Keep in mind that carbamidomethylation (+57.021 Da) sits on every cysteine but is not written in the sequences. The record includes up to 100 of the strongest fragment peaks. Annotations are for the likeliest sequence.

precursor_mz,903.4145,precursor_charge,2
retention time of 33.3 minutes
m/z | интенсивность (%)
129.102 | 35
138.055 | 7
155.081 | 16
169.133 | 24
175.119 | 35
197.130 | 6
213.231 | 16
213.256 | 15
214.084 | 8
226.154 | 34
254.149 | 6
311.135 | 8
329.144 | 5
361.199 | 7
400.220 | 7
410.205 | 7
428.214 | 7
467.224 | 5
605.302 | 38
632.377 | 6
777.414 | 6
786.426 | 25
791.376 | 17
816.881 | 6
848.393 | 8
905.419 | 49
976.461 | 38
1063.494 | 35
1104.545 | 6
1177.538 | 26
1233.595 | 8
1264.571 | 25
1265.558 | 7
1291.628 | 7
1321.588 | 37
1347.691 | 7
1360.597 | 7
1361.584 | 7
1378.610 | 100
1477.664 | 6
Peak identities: y1 = 175.12 | y6 = 605.30 | y7 = 791.38 | y8 = 848.39 | y9 = 905.42 | y10 = 976.46 | y11 = 1063.49 | y12 = 1177.54 | y13 = 1264.57 | y14 = 1321.59 | y15 = 1378.61 | y16 = 1477.66 | b4 = 329.14 | b5 = 428.21 | y15-H2O = 1360.60 | y15-NH3 = 1361.58 | b3-H2O = 214.08 | b4-H2O = 311.14 | b5-H2O = 410.21 | b6-H2O = 467.22 | a5 = 400.22 | internal GP = 155.08 | internal PV-CO = 169.13 | internal PV = 197.13 | internal GPV = 254.15
Interpretation: SSGPVGGSNSAGGWGSGTQR - high, 99%
Modifications: none
Formula: C72H112N26O29
Theoretical neutral mass: 1804.8089 Da
Share of listed intensity explained: 73%
Bonds covered: 12 of 19
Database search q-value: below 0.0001
Protein's organism: Dreissena polymorpha
Stretches of unproven order: S1-P4, G15-Q19

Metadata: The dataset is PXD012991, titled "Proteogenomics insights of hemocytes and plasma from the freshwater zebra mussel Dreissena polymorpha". Source species: Dreissena polymorpha. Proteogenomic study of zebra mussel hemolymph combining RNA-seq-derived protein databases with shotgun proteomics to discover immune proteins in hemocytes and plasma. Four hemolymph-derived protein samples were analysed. Digestion was done with trypsin. The data come from Q Exactive.